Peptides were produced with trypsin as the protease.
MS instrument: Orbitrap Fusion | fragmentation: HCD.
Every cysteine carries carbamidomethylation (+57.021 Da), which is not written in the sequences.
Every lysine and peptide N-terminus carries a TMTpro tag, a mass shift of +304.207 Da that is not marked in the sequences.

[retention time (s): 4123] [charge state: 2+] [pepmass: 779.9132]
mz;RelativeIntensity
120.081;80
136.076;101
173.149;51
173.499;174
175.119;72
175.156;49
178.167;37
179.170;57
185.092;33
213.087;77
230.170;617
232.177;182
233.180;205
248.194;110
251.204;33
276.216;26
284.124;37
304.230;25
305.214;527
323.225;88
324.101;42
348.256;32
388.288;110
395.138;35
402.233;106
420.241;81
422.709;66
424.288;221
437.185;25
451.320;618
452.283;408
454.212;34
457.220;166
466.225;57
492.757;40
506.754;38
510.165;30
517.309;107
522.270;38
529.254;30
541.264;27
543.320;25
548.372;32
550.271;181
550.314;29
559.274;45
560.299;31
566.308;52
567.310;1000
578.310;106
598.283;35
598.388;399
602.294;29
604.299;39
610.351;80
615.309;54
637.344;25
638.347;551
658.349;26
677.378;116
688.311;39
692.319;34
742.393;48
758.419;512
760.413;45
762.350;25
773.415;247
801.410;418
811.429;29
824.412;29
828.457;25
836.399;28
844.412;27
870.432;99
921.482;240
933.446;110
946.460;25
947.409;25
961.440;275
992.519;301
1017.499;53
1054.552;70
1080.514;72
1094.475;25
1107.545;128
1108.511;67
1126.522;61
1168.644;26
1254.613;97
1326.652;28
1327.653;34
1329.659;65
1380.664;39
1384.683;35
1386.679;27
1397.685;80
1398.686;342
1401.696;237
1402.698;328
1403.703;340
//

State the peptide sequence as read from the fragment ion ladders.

The neutral mass calculated from the precursor m/z 779.9132 and charge 2+ is 1557.812 Da.

Start at 19.018 (water plus a proton) and follow the y series from the C-terminus:
y1 451.320: +432.302 = K(+304.21)
y2 598.388: +147.068 = F
y3 758.419: +160.031 = C(+57.02)
y4 921.482: +163.063 = Y
y5 992.519: +71.037 = A
y6 1107.545: +115.026 = D
Whole peptide (MH+) minus the last y ion: 451.27 = F with the terminal +304.21

b ions: N-terminus first, starting mass one proton (1.007):
b1 452.283: +451.276 = F with the terminal +304.21
b2 567.310: +115.027 = D
b3 638.347: +71.037 = A
b4 801.410: +163.063 = Y
b5 961.440: +160.030 = C(+57.02)
b6 1108.511: +147.071 = F
Spacing between the final b ion and MH+ minus water: 432.30 = K(+304.21)

So the match is FDAYCFK, and its mass works out to 1557.815 Da.

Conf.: 0.99
Fragment assignments: b2 (567.310), y1 (451.320), b3 (638.347), cleaved tag (305.214), y3 (758.419), b4 (801.410), b1 (452.283), y2 (598.388), y5 (992.519), b5 (961.440), a4 (773.415), y4 (921.482), a1 (424.288), y6 (1107.545), a5 (933.446), imm(Y) (136.076), a3 (610.351), imm(F) (120.081), a6 (1080.514), b6 (1108.511), YC internal (324.101), AYC internal (395.138), DAYC internal (510.165)